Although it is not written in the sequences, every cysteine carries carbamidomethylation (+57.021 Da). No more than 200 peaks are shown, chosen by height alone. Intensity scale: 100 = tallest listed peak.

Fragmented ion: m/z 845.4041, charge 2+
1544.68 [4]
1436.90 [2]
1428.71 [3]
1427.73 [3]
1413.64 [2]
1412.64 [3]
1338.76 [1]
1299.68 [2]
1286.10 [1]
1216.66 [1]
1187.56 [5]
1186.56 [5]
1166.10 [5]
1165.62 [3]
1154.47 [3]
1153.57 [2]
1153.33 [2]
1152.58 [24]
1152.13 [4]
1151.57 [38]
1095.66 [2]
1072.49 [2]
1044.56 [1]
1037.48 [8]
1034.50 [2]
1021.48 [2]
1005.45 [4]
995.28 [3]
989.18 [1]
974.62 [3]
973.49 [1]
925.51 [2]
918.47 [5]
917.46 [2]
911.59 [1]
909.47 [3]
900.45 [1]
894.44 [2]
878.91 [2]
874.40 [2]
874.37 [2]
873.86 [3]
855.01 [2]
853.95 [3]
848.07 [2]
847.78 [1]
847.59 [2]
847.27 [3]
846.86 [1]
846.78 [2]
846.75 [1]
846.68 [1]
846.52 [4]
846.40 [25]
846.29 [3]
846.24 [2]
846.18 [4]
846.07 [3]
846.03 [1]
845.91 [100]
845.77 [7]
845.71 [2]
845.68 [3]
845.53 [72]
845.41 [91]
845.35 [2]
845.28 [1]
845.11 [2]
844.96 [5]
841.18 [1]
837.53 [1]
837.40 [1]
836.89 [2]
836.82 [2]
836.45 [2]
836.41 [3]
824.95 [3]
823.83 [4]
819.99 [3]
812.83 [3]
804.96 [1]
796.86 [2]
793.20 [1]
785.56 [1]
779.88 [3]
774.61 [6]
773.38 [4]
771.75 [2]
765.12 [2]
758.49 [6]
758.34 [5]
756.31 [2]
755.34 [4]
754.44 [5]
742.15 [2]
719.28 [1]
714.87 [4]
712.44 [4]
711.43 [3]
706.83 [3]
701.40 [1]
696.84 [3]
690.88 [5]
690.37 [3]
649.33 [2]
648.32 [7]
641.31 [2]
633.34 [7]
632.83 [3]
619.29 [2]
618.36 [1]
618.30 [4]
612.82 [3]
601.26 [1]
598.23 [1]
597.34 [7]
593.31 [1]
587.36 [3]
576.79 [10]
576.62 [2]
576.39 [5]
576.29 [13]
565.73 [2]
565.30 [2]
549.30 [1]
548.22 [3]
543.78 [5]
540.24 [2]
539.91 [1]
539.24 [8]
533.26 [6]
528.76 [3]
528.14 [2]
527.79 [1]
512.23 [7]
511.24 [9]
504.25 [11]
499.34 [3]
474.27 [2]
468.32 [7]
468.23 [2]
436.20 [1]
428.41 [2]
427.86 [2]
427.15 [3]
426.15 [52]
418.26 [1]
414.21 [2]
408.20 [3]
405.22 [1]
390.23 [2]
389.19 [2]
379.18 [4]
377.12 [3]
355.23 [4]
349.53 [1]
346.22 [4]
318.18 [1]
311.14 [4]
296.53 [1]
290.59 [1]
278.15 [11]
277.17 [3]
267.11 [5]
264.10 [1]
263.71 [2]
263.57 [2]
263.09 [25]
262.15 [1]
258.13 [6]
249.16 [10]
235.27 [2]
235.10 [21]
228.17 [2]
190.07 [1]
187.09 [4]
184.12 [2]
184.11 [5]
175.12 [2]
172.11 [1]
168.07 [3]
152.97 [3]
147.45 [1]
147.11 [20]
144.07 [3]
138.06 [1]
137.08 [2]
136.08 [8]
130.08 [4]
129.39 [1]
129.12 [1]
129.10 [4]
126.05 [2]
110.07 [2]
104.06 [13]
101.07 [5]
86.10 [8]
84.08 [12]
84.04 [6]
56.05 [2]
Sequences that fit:
* MMYIPHWINPEMK | confident, 99%
Mods: none
Elemental formula: C78H116N18O18S3
Calculated mass: 1688.7877 Da
Matched intensity: 42%
Backbone bonds with an ion: 9 of 12
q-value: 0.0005
From protein: SPATA31-like domain-containing protein (A0A5F5PL06)
Residues: 108-120
Taxon: Equus caballus
Residues whose order the peaks leave open: P5-H6, W7-I8, P10-E11
Fragment ions: 84.08 imm K-NH3; 86.10 imm L/I; 104.06 imm M; 110.07 imm H; 129.10 y1-H2O; 136.08 imm Y; 137.08 imm Y M+1; 147.11 y1; 235.10 a2; 263.09 b2; 278.15 y2; 389.19 y3-H2O; 408.20 internal-MYI; 426.15 b3; 504.25 y4; 511.24 a4; 539.24 b4; 540.24 b4 M+1; 576.29 y9²⁺; 576.79 y9²⁺ M+1; 601.26 y5-NH3; 618.30 y5; 632.83 y10²⁺; 648.32 internal-PHWIN; 649.33 internal-PHWIN M+1; 706.83 b11²⁺; 755.34 b6-H2O; 779.88 y12²⁺; 836.89 prec-NH3²⁺; 837.40 prec-NH3²⁺ M+1; 845.41 prec²⁺; 900.45 y7-NH3; 917.46 y7; 1037.48 y8-NH3; 1072.49 b8; 1151.57 y9; 1152.58 y9 M+1; 1186.56 b9; 1187.56 b9 M+1; 1412.64 b11; 1413.64 b11 M+1; 1427.73 y11

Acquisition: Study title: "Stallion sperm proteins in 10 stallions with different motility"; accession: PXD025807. Sampled organism(s): Equus caballus. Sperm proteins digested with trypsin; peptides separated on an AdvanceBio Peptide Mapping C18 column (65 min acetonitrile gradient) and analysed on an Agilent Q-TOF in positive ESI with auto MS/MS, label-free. Conditions of this sample: material: spermatozoa; method: reversed-phase UHPLC, positive ESI, Q-TOF, auto MS/MS, label-free. Enzyme used for proteolysis: trypsin. Fragmentation used: CID.